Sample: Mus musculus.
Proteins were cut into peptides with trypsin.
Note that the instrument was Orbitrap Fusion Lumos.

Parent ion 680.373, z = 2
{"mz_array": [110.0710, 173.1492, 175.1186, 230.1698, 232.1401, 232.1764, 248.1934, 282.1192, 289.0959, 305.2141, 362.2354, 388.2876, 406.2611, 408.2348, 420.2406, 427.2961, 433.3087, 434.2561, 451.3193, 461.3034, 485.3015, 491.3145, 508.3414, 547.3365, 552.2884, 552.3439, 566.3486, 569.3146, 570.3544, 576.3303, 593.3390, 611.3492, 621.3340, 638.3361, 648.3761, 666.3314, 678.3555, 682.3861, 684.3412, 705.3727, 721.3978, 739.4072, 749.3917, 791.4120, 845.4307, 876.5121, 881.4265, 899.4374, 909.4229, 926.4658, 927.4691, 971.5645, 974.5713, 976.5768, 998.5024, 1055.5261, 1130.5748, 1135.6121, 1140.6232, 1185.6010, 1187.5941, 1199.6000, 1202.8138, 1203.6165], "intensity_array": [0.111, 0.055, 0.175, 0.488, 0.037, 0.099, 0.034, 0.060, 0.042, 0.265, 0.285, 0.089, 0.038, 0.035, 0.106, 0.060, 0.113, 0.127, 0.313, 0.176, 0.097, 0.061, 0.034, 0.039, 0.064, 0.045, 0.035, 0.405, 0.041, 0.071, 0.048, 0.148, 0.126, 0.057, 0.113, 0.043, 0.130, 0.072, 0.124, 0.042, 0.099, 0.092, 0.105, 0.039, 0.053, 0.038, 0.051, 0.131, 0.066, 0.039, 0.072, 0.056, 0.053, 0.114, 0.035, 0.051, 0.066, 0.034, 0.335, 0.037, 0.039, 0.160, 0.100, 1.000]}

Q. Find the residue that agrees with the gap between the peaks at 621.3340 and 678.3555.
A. Observed 57.0215, residue mass 57.0215, matched to glycine (G).

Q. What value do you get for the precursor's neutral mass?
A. 1358.731 Da = 2 × (m/z − 1.00728).

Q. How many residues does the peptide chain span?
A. It has 7 residues.

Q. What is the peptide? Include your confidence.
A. [TMTpro]-GVC[Carbamidomethyl]GAC[Carbamidomethyl]K[TMTpro] - 99%

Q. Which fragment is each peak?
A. y1 (451.32); b1 (362.24); cleaved tag (305.21); b2 (461.30); y2 (611.35); y5 (899.44); b4 (678.36); b3 (621.33); a2 (433.31); b5 (749.39); y4-H2O (721.40); y4 (739.41); y3 (682.39); b6 (909.42); a6 (881.43); a3 (593.34); int. C[Carbamidomethyl]GA (289.10); y6 (998.50)

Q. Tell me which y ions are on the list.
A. y1, y2, y3, y4, y5 and y6.

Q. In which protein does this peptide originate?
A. Paxillin (Pxn, Q8VI36), residues 356 to 362.

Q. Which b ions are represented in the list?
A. b1, b2, b3, b4, b5 and b6.